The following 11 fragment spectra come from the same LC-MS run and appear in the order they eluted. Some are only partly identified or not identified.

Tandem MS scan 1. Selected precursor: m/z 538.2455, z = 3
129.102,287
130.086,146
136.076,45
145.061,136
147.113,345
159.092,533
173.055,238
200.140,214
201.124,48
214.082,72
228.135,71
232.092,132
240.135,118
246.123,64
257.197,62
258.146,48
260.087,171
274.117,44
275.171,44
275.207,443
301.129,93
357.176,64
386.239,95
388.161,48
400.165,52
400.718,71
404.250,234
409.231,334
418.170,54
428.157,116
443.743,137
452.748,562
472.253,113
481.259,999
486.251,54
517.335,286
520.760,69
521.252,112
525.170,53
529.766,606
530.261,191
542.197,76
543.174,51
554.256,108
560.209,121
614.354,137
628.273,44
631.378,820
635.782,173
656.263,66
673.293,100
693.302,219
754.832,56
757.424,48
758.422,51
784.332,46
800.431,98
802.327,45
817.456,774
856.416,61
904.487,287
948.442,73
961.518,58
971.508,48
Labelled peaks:
  147.113 y1 +K
  275.171 y2 +Q
  554.256 y9 2+
  635.782 y10 2+ +Y
  693.302 y11 2+ +D
  228.135 b2 +NL
  129.102 y1-H2O
  130.086 y1-NH3
  258.146 y2-NH3
  673.293 b6-H2O
  200.140 a2
  136.076 immonium Y
Assignment: NLDYGQC[Propionamide]RDMAQK
Estimated confidence: 35%
Not ruled out: nothing close

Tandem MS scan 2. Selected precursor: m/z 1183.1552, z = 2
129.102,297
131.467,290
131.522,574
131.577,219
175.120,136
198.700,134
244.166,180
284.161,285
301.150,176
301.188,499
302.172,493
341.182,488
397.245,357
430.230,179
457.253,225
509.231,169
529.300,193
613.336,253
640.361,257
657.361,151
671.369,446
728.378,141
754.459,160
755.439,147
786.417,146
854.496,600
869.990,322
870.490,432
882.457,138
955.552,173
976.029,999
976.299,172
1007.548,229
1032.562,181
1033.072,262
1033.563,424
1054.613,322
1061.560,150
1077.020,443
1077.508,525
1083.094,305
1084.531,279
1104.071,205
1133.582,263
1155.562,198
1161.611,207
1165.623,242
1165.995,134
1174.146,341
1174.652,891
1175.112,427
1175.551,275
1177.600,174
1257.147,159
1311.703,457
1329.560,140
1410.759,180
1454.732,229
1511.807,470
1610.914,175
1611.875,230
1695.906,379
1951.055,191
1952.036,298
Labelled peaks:
  244.166 y2 +PK
  301.188 y3 +G
  430.230 y4 +E
  529.300 y5 +V
  657.361 y6 +Q
  1084.531 y11
  1311.703 y13 +KV
  1410.759 y14 +V
  1511.807 y15 +T
  869.990 y17 2+ +KV
  1951.055 y19 +PD
  976.029 y19 2+
  1032.562 y20 2+ +L
  1083.094 y21 2+ +T
  302.172 b3 +SIT
  755.439 b7
  854.496 b8 +V
  955.552 b9 +T
  1054.613 b10 +V
  1033.072 b20 2+
  1061.560 b21 2+ +G
  129.102 y1-H2O
  284.161 b3-H2O
  397.245 b4-H2O
  1174.146 precursor-H2O 2+
  1174.652 precursor-NH3 2+
  341.182 internal PDK
  870.490 y17 2+ isotope
Assignment: SITLPDKVTVKVN[Ammonia-loss]GSSVQVEGPK
Estimated confidence: 70%
Not ruled out: nothing close

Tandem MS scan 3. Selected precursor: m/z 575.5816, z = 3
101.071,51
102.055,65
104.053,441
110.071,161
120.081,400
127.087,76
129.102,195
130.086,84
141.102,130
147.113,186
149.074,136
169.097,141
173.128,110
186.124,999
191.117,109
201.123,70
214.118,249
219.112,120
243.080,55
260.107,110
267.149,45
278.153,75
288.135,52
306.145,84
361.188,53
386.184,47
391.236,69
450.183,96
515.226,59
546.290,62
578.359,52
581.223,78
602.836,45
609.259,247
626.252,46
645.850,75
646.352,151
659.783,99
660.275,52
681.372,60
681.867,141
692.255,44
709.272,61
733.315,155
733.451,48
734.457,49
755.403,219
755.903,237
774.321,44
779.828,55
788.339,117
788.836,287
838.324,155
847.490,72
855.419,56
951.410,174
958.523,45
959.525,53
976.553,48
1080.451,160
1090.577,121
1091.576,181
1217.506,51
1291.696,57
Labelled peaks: none
Assignment: not identified

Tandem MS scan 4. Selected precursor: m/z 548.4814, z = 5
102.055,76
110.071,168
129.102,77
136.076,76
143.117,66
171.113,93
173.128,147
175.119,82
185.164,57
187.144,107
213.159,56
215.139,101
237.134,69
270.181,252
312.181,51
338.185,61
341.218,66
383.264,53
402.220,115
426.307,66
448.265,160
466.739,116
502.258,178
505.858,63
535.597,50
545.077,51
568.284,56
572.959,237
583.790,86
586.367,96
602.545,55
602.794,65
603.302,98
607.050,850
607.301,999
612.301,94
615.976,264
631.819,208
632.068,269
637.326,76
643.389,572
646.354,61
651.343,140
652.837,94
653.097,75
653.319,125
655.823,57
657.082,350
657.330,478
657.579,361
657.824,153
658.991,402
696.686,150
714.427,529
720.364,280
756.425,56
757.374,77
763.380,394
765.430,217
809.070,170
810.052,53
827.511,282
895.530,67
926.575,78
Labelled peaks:
  175.119 y1 +R
  402.220 y6 2+
  466.739 y7 2+ +E
  502.258 y8 2+ +A
  583.790 y9 2+ +Y
  612.301 y10 2+ +G
  655.823 y11 2+ +S
  572.959 y14 3+ +LRH
  615.976 y15 3+ +E
  658.991 y16 3+ +E
  696.686 y17 3+ +L
  720.364 y18 3+ +A
  763.380 y19 3+ +E
  809.070 y20 3+ +H
  215.139 b2 +LT
  651.343 b6
  646.354 b11 2+
  603.302 y10-H2O 2+
  187.144 a2
  545.077 precursor-NH3 5+
  102.055 immonium E
  110.071 immonium H
  136.076 immonium Y
Assignment: LTVHEALEELRHSGYAENAC[Propionamide]LRR
Estimated confidence: 70%
Not ruled out: nothing close

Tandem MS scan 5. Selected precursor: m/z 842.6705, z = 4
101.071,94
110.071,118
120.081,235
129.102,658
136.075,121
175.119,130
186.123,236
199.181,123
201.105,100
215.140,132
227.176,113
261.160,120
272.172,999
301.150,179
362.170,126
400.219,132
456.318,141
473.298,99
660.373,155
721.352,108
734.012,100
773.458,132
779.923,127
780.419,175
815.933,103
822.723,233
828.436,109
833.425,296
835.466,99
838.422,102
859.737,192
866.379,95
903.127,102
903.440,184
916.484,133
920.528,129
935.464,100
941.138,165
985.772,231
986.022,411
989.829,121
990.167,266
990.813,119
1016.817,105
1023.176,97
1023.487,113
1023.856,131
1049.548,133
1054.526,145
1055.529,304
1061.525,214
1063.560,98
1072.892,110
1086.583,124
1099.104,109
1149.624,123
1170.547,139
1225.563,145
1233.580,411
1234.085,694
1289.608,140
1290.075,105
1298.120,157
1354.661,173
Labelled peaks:
  175.119 y1 +R
  473.298 y4 +AAR
  1234.085 y22 2+
  1298.120 y23 2+ +Q
  1354.661 y24 2+ +I
  903.440 y24 3+
  941.138 y25 3+ +L
  990.167 y26 3+ +F
  1023.176 y27 3+ +V
  1061.525 y28 3+ +D
  186.123 b2 +GK
  301.150 b3 +D
  400.219 b4 +V
  660.373 b6 +FL
  773.458 b7 +I
  1225.563 y22-NH3 2+
  1289.608 y23-NH3 2+
  838.422 precursor-NH3 4+
  101.071 immonium Q
  110.071 immonium H
  120.081 immonium F
Assignment: GKDVFLIQPTCPPTN[Ammonia-loss]HNIM[Oxidation]ELCVMVDAARR
Estimated confidence: 10%
Not ruled out: GKDVFLIQPTCPPTN[Ammonia-loss]HNIMELCVM[Oxidation]VDAARR (prob. 10%); GKDVFLIQPTCPPTNHN[Ammonia-loss]IMELCVM[Oxidation]VDAARR (prob. 10%)

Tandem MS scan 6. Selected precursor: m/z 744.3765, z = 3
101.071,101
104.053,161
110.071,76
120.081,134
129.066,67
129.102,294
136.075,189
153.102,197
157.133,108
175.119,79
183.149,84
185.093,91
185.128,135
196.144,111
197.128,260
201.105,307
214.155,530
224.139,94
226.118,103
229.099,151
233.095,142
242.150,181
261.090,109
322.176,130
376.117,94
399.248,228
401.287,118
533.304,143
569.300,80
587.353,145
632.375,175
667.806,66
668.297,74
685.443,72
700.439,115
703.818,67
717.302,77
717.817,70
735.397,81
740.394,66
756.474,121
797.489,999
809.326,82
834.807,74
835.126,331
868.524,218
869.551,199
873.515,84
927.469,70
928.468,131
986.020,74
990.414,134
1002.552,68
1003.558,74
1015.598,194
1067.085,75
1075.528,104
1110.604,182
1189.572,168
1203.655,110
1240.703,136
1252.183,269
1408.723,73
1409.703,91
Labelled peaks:
  175.119 y1 +R
  401.287 y3 +LI
  587.353 y5 +AD
  700.439 y6 +L
  797.489 y7 +P
  399.248 y7 2+
  868.524 y8 +A
  1015.598 y9 +F
  1240.703 y11 +PQ
  261.090 b2 +ME
  376.117 b3 +D
  990.414 b7
  233.095 a2
  101.071 immonium Q
  104.053 immonium M
  110.071 immonium H
  120.081 immonium F
  136.075 immonium Y
Assignment: MEDWKHYPQFAPLADLIR as its M+1 isotope
Estimated confidence: 98%
Not ruled out: nothing close

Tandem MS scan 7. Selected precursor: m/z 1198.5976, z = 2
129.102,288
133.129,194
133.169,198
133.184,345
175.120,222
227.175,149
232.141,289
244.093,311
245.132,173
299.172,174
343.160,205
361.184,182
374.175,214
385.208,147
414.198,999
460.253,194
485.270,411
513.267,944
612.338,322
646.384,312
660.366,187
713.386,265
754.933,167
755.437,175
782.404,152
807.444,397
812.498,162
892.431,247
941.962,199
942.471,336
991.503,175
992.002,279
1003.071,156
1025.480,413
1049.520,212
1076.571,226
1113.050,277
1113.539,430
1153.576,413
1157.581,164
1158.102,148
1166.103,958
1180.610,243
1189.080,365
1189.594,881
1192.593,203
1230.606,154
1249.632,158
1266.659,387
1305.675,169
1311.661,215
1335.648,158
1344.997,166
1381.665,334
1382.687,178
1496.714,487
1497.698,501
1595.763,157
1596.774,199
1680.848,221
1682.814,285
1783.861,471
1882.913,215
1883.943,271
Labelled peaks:
  175.120 y1 +R
  232.141 y2 +G
  361.184 y3 +E
  460.253 y4 +V
  660.366 y6 +SL
  807.444 y7 +F
  1025.480 y9 +CD
  1153.576 y10 +K
  1266.659 y11 +L
  1381.665 y12 +D
  1496.714 y13 +D
  1595.763 y14 +V
  1682.814 y15 +S
  1783.861 y16 +T
  892.431 y16 2+
  1882.913 y17 +V
  941.962 y17 2+
  991.503 y18 2+ +V
  1113.050 y20 2+ +QD
  299.172 b3 +AVQ
  414.198 b4 +D
  513.267 b5 +V
  612.338 b6 +V
  713.386 b7 +T
  1249.632 y11-NH3
  782.404 b8-H2O
  485.270 a5
  1189.080 precursor-H2O 2+
  1189.594 precursor-NH3 2+
  244.093 internal QD
  343.160 internal VQD
  942.471 y17 2+ isotope
  992.002 y18 2+ isotope
  1596.774 y14 isotope
Assignment: AVQDVVTSVDDLKCDFSLVEGR as its M+1 isotope
Estimated confidence: 99%
Not ruled out: nothing close

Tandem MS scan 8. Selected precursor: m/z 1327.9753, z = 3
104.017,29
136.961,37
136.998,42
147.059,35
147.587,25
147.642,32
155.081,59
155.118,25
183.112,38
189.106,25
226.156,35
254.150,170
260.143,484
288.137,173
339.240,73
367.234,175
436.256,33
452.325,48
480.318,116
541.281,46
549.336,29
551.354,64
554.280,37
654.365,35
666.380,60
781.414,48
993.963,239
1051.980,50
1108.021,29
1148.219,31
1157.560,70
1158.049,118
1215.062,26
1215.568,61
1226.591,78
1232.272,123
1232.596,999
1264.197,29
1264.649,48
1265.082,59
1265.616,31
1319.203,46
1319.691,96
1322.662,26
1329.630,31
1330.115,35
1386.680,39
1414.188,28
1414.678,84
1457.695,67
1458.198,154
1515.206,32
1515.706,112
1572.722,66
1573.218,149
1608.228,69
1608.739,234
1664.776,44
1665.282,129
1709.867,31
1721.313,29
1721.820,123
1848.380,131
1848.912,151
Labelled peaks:
  554.280 y5
  993.963 y19 2+
  1108.021 y21 2+ +LD
  1157.560 y22 2+ +V
  1215.062 y23 2+ +D
  1414.188 y27 2+
  1457.695 y28 2+ +S
  1515.206 y29 2+ +D
  1572.722 y30 2+ +D
  1608.228 y31 2+ +A
  1664.776 y32 2+ +L
  1721.313 y33 2+ +L
  1232.272 y36 3+ +PGV
  288.137 b2 +C[Propionamide]I
  541.281 b5 +PGV
  654.365 b6 +L
  147.059 a1
  260.143 a2
  254.150 internal PGV
  367.234 internal IPGV
  480.318 internal PGVLL
  551.354 internal PGVLLA
  1215.568 y23 2+ isotope
  1414.678 y27 2+ isotope
  1458.198 y28 2+ isotope
  1573.218 y30 2+ isotope
  1608.739 y31 2+ isotope
  1665.282 y32 2+ isotope
Assignment: C[Propionamide]IPGVLLADDSGLEVDVLDGRPGVWSSSFGGEEGNHAR
Estimated confidence: 40%
Not ruled out: nothing close

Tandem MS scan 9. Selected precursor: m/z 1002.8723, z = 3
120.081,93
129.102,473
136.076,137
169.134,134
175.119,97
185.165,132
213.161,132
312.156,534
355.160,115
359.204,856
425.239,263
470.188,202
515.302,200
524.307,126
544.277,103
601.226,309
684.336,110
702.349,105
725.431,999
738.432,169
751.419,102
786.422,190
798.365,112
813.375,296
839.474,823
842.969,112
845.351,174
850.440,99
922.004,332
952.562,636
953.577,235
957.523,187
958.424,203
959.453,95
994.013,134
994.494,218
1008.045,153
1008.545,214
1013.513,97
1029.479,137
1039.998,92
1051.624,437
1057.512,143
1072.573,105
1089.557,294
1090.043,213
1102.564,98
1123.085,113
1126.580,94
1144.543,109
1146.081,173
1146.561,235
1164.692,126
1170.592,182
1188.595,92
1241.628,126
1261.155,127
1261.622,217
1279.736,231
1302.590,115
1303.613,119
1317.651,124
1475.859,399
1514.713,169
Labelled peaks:
  175.119 y1 +R
  359.204 y3 +PS
  725.431 y7
  839.474 y8 +N
  952.562 y9 +L
  1051.624 y10 +V
  1279.736 y12 +DI
  1475.859 y14 +PV
  738.432 y14 2+
  213.161 b2 +IV
  185.165 a2
  312.156 internal PVD
  355.160 internal PEQ
  425.239 internal PVDI
  470.188 internal PEQD
  524.307 internal PVDIV
  544.277 internal PFLAD
  120.081 immonium F
Assignment: IVPEQDM[Oxidation]PFLADGTPVDIVLNPLGVPSR as its M+1 isotope
Estimated confidence: 80%
Not ruled out: nothing close

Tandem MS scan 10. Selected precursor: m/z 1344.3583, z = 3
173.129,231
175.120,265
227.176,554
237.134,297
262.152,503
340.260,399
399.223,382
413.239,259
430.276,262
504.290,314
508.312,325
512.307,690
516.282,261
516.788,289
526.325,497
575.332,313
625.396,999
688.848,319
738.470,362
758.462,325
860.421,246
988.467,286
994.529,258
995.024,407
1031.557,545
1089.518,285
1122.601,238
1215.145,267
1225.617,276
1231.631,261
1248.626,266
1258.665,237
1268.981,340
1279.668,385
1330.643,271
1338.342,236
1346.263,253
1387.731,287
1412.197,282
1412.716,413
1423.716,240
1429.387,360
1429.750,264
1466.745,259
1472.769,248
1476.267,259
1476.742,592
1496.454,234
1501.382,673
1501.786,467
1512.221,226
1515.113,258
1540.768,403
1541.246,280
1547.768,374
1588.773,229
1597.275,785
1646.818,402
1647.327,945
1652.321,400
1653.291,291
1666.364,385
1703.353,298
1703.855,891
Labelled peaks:
  175.120 y1 +R
  758.462 y6
  1031.557 y9 +GTD
  516.282 y9 2+
  688.848 y12 2+ +TED
  995.024 y17 2+
  1122.601 y20 2+ +AAI
  1215.145 y22 2+ +NA
  1412.197 y25 2+ +CYQ
  1476.742 y26 2+ +E
  1540.768 y27 2+ +Q
  1647.327 y29 2+ +VN
  1703.855 y30 2+ +L
  1268.981 y34 3+
  227.176 b2 +LL
  340.260 b3 +L
  526.325 b5 +AD
  625.396 b6 +V
  738.470 b7 +L
  1588.773 y28-H2O 2+
  508.312 b5-H2O
  1338.342 precursor-H2O 3+
  399.223 internal LADV
  413.239 internal LLAD
  516.788 y9 2+ isotope
Assignment: LLLADVLVNQECYQNAAAILEQ[Deamidated]LKTEDGTDSNRLIR
Estimated confidence: 65%
Not ruled out: LLLADVLVNQECYQN[Deamidated]AAAILEQLKTEDGTDSNRLIR (prob. 10%)

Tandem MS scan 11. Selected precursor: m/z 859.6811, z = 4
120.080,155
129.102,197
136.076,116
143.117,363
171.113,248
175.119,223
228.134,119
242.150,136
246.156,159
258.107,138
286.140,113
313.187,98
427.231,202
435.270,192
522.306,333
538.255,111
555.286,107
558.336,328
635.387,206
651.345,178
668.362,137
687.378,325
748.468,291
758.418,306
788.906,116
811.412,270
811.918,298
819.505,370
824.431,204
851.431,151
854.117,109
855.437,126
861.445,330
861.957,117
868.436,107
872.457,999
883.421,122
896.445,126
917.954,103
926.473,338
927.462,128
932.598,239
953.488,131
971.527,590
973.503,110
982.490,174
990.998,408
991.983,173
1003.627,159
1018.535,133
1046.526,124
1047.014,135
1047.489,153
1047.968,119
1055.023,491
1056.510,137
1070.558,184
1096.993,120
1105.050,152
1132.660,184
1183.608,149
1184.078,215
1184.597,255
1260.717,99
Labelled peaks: none
Assignment: no reliable match

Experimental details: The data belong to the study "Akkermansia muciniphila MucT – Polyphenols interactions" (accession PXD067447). Species sampled: Akkermansia muciniphila ATCC BAA-835. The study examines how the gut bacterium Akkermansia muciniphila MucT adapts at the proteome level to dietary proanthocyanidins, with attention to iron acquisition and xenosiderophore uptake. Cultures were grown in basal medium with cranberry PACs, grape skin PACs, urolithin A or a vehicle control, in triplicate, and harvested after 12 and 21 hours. Cell pellets lysed by sonication in Tris buffer, proteins reduced, alkylated and trypsin digested; peptides analysed by nanoLC-MS/MS on an nLC1000 with an Orbitrap Exploris 480. Sample details: strain: MucT (ATCC BAA-835); material: cells; medium: basal medium; treatment: vehicle control; time: 12 h. The protease here was trypsin. The fragmentation method was HCD, and the measurements were made on Orbitrap Exploris 480.